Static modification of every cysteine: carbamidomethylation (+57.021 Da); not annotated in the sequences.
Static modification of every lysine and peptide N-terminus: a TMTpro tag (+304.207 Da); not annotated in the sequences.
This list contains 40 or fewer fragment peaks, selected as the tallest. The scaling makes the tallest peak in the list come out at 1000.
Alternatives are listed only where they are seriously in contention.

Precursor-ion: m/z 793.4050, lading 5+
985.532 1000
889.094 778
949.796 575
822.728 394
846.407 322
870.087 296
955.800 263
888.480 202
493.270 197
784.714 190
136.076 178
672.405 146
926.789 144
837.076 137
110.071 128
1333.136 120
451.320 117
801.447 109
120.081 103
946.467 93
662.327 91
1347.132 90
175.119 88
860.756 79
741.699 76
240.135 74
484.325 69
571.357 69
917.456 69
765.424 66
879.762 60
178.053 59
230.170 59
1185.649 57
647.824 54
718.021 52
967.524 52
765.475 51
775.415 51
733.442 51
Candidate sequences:
  STGLREGCEYEYRVFAENAAGLSLPSETSPLVR: 99%
Mods: only the fixed ones; Formula: C166[13C]7H273N45[15N]2O57S; Mass error: +2.1 ppm; Intensity explained: 73%; Protein: Titin (Ttn, A2ASS6); Location: 27833-27865; Species: Mus musculus; Residues the ladder does not order: S1-E9, Y10-F15, P30-V32
Fragment ions: 175.119: y1, 484.325: y4, 571.357: y5, 672.405: y6, 801.447: y7, 888.480: y8, 985.532: y9, 493.270: y9(2+), 1185.649: y11, 647.824: b9(2+), 718.021: b15(3+), 741.699: b16(3+), 784.714: b17(3+), 822.728: b18(3+), 846.407: b19(3+), 870.087: b20(3+), 1333.136: b21(2+), 889.094: b21(3+), 926.789: b22(3+), 955.800: b23(3+), 967.524: y9-18, 120.081: immonium F, 136.076: immonium Y

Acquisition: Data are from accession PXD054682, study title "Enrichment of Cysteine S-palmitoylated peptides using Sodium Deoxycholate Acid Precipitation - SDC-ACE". Species listed for the study: Acyrthosiphon pisum and Mus musculus. The sample was digested using trypsin. Fragmentation by HCD.